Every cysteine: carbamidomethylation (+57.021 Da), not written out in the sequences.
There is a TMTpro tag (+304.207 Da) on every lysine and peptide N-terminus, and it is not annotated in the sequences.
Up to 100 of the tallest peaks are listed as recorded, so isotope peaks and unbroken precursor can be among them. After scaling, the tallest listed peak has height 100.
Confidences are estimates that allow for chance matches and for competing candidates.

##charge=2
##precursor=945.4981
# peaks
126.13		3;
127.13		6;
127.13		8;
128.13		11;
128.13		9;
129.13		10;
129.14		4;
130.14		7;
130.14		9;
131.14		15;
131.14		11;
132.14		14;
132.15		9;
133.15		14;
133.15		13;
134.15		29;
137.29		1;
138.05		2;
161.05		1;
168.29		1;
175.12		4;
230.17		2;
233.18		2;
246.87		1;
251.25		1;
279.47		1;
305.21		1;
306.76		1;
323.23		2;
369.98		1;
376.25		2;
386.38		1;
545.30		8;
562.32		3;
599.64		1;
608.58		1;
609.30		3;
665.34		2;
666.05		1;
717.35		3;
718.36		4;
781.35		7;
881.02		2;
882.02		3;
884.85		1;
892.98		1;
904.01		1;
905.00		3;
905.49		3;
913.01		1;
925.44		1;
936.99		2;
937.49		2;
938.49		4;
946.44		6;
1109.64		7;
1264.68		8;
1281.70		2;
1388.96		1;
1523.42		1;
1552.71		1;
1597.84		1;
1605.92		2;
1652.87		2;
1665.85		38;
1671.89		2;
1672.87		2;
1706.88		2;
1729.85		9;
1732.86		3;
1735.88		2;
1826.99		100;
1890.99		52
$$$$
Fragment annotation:
reporter ion: 126.13
reporter ion: 127.13
reporter ion: 127.13
reporter ion: 128.13
reporter ion: 128.13
reporter ion: 129.13
reporter ion: 129.14
reporter ion: 130.14
reporter ion: 130.14
reporter ion: 131.14
reporter ion: 131.14
reporter ion: 132.14
reporter ion: 132.15
reporter ion: 133.15
reporter ion: 133.15
reporter ion: 134.15
y1: 175.12
cleaved tag: 305.21
b1: 376.25
y5-CH4SO: 545.30
b3: 562.32
y5: 609.30
y7-CH4SO: 717.35
y7: 781.35
parent-NH3++: 936.99
parent-NH3++ isotope: 937.49
b5: 1109.64
y9-CH4SO: 1264.68
b7: 1281.70
Candidates, best first: {"AADKDGDM(ox)SVTR": 0.90}
Modifications: oxidation on M8 | Elemental formula: C65[13C]14H134N18[15N]4O28S | Calculated monoisotopic mass: 1888.9810 Da | Matched intensity: 45% | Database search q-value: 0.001 | Observed mass: 1888.982 Da | Order not shown by the fragments: A2-D3, K4-D5, G6-D7, M8-T11

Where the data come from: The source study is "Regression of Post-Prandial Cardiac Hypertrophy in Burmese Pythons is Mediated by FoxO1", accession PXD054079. Taxonomy: Python bivittatus. Protein cleavage by trypsin. The instrument used was Q Exactive HF-X. Fragment peaks have been charge-reduced to 1+ wherever their charge could be determined.